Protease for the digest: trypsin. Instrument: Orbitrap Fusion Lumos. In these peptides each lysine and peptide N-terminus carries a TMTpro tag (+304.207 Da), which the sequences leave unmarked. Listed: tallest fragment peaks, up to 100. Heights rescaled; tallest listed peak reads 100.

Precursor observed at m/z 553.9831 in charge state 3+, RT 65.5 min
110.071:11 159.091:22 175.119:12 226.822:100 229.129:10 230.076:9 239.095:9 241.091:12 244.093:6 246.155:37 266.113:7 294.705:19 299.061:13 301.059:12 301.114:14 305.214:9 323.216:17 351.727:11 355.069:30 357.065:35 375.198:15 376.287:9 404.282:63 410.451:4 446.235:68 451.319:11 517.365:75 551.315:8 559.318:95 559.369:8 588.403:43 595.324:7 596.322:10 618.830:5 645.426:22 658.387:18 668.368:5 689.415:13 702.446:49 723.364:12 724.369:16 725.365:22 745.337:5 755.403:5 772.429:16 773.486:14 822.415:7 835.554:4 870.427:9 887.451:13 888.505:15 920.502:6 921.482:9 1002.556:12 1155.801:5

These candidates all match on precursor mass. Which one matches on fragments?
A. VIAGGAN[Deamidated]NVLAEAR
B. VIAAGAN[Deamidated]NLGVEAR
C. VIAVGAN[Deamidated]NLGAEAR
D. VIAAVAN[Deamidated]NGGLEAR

Final answer: A, VIAGGAN[Deamidated]NVLAEAR. Series b and y, matched ions: 16 for A, 6 for B, 7 for C and 6 for D.

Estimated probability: 0.99
Peak annotations:
175.119: y1+
229.129: y2-NH3+
230.076: int N[Deamidated]N
244.093: int GAN[Deamidated]
246.155: y2+
301.114: int AN[Deamidated]N
305.214: whole tag
375.198: y3+
376.287: a1+
404.282: b1+
446.235: y4+
517.365: b2+
559.318: y5+
588.403: b3+
645.426: b4+
658.387: y6+
702.446: b5+
755.403: y7-NH3+
772.429: y7+
773.486: b6+
870.427: y8-NH3+
887.451: y8+
888.505: b7+
1002.556: b8+